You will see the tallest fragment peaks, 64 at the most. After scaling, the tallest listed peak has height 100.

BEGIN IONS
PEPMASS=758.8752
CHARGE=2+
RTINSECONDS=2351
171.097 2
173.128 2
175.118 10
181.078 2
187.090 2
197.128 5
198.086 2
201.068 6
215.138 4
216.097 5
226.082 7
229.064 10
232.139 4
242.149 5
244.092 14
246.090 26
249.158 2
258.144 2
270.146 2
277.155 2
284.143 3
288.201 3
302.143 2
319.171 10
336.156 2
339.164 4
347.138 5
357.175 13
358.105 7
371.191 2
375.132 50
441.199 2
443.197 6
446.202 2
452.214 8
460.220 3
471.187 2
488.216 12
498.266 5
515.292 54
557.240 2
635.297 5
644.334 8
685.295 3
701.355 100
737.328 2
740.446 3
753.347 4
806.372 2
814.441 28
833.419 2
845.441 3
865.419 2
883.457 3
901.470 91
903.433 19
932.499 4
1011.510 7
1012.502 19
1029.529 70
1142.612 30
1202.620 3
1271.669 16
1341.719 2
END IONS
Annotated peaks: 175.118 (y1), 232.139 (y2), 319.171 (y3), 515.292 (y5), 644.334 (y6), 701.355 (y7), 814.441 (y8), 901.470 (y9), 1029.529 (y10), 1142.612 (y11), 246.090 (b2), 375.132 (b3), 488.216 (b4), 302.143 (y3-NH3), 498.266 (y5-NH3), 883.457 (y9-H2O), 1011.510 (y10-H2O), 1012.502 (y10-NH3), 229.064 (b2-NH3), 358.105 (b3-NH3), 471.187 (b4-NH3), 685.295 (b6-H2O), 347.138 (a3), 460.220 (a4), 197.128 (PV internal), 198.086 (QS-H2O internal), 216.097 (QS internal), 226.082 (NE-H2O internal), 242.149 (LQ internal), 244.092 (NE internal), 258.144 (SIG internal), 339.164 (NEL-H2O internal), 357.175 (NEL internal), 371.191 (ELQ internal)
Candidate: MNELQSIGEPVSGR
Confidence: 99%
Theoretical neutral mass: 1515.7351 Da; Mass error: +0.5 ppm; Intensity explained: 84%; Measured neutral mass: 1515.736 Da; Cleavage: one end was not made by the enzyme; Stretches of unproven order: M1-N2, P10-V11

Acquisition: The sample derives from Arabidopsis thaliana. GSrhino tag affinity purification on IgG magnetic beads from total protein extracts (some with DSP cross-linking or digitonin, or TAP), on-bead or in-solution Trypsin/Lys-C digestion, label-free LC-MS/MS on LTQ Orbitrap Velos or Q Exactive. Cleaved with trypsin.